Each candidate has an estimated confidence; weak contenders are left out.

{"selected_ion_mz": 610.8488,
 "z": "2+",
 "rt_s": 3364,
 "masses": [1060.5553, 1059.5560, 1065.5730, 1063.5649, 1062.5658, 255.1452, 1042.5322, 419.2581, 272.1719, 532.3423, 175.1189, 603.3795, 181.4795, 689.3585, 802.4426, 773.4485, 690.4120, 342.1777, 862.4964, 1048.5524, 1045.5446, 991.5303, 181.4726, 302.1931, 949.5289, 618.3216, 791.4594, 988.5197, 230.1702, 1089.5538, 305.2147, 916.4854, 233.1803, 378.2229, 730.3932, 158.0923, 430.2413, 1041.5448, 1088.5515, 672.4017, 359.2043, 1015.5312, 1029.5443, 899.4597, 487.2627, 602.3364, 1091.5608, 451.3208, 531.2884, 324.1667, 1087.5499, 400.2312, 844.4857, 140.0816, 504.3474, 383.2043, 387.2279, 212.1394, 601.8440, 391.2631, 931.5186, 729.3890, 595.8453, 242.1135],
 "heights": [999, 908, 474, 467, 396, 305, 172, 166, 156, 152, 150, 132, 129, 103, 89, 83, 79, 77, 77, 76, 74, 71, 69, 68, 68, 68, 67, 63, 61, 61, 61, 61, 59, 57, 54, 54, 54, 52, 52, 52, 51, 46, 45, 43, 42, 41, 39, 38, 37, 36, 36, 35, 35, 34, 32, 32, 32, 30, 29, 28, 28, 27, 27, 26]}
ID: [TMTpro]-NLASTASPR (confident)
PTMs: a TMTpro tag on the N-terminus | Elemental formula: C45[13C]7H90N14[15N]2O17 | Matched intensity: 31% | Backbone bonds with an ion: 8 of 8 | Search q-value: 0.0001 | Protein match: CTTNBP2 N-terminal-like protein (Cttnbp2nl, Q99LJ0) | Protein positions: 534-542
Fragment assignments: 158.09 y1-NH3, 175.12 y1, 255.15 y2-NH3, 272.17 y2, 305.21 whole tag, 342.18 y3-NH3, 359.20 y3, 391.26 a1, 419.26 b1, 430.24 y4, 504.35 a2, 531.29 y5, 532.34 b2, 601.84 prec-H2O²⁺, 602.34 prec-NH3²⁺, 603.38 b3, 618.32 y6, 672.40 b4-H2O, 689.36 y7, 690.41 b4, 773.45 b5-H2O, 791.46 b5, 802.44 y8, 844.49 b6-H2O, 862.50 b6, 931.52 b7-H2O, 949.53 b7

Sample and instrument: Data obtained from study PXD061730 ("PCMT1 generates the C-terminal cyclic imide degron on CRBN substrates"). The study's record names Homo sapiens and Mus musculus. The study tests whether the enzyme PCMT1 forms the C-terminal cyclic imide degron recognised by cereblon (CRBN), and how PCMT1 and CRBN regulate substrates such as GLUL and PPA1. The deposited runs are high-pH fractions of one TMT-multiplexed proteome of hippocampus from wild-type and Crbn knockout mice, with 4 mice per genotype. The sample: run type: fraction series; material: hippocampus; tmt channels: wild type and Crbn knockout mice (4 each); fraction: 7. Enzymatic digestion was performed using trypsin. The peptide ions were fragmented by HCD; the mass spectrometer was Orbitrap Eclipse.